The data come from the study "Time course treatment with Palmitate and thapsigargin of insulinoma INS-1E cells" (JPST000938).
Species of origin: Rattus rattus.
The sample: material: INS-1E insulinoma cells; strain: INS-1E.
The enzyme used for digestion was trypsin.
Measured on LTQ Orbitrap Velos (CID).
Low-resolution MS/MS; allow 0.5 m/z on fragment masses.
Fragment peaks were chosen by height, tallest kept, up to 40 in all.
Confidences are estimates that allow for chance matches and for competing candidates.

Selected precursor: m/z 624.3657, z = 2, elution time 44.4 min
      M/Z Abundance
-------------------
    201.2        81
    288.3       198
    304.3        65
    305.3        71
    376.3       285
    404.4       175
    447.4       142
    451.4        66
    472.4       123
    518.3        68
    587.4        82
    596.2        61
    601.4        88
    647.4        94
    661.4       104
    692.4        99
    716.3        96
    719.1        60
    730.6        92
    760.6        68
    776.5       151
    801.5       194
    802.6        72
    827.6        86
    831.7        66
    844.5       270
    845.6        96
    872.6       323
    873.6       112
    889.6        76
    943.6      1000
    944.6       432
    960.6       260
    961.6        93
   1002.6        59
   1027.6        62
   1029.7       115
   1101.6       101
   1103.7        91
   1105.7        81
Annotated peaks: 472.4 = y4, 601.4 = y5, 730.6 = y6, 801.5 = y7, 872.6 = y8, 376.3 = b1, 447.4 = b2, 518.3 = b3, 647.4 = b4, 776.5 = b5, 889.6 = b6, 1002.6 = b7, 802.6 = y7 iso1, 873.6 = y8 iso1
Top candidate: [iTRAQ8plex]-AAAEELLAR
Match probability: 99%
Modified residues: an iTRAQ 8-plex tag on the N-terminus
Elemental formula: C47[13C]7H94N15[15N]O17
Calculated monoisotopic mass: 1246.7188 Da
From protein: Phosphatidylinositol 3,4,5-trisphosphate 5-phosphatase 2 (Inppl1, Q9WVR3)
Location: 29-37
Neutral mass: 1246.717 Da